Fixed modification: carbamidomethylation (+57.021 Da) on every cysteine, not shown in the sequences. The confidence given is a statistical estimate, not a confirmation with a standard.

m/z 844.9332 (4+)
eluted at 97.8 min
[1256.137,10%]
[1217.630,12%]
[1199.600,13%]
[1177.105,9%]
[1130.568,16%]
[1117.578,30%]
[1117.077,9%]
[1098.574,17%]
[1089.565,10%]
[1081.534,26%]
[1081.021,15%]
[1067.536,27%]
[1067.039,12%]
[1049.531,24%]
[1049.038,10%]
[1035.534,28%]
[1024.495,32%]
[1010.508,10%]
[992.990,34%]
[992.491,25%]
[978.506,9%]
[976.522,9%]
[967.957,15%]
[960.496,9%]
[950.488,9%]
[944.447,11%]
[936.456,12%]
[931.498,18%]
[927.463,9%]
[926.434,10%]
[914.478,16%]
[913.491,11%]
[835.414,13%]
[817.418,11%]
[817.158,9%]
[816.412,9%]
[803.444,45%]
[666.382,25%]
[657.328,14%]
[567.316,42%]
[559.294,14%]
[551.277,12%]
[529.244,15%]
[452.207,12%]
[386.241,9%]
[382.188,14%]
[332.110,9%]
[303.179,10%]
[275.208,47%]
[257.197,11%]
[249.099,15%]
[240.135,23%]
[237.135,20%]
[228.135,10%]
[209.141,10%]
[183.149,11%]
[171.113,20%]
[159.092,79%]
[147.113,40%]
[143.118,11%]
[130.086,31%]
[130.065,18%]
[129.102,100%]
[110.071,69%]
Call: LGGGSEDAKEIM(ox)QHRFFAGIVWQHVYEKK
Conf.: 90%
Other contenders: n/a
PTMs: oxidation on M12 | Theoretical neutral mass: 3375.6823 Da | Share of listed intensity explained: 62% | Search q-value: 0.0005 | Protein's organism: Homo sapiens | Residues whose order the peaks leave open: L1-G2, G4-E10, I11-G19, Y26-E27
Fragment annotation: 110.071 -> immonium H, 129.102 -> y1-18, 130.086 -> y1-17, 143.118 -> a2, 147.113 -> y1, 159.092 -> immonium W, 171.113 -> b2, 209.141 -> internal HV-28, 228.135 -> b3, 237.135 -> internal HV, 257.197 -> y2-18, 275.208 -> y2, 332.110 -> internal SED, 386.241 -> y3-18, 452.207 -> internal WQH, 529.244 -> internal HVYE, 551.277 -> internal VWQH, 559.294 -> y8(2+), 567.316 -> y4, 666.382 -> y5, 803.444 -> y6, 913.491 -> y7-18, 914.478 -> y7-17, 926.434 -> b10-18, 931.498 -> y7, 944.447 -> b10, 1024.495 -> b19(2+), 1081.021 -> b20(2+), 1117.578 -> y8, 1130.568 -> b21(2+)

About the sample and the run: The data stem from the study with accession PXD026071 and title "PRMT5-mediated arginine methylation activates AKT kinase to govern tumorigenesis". The analysed material came from Homo sapiens. Enzyme used for proteolysis: trypsin. The instrument was Orbitrap Fusion Lumos, and the fragmentation method was HCD.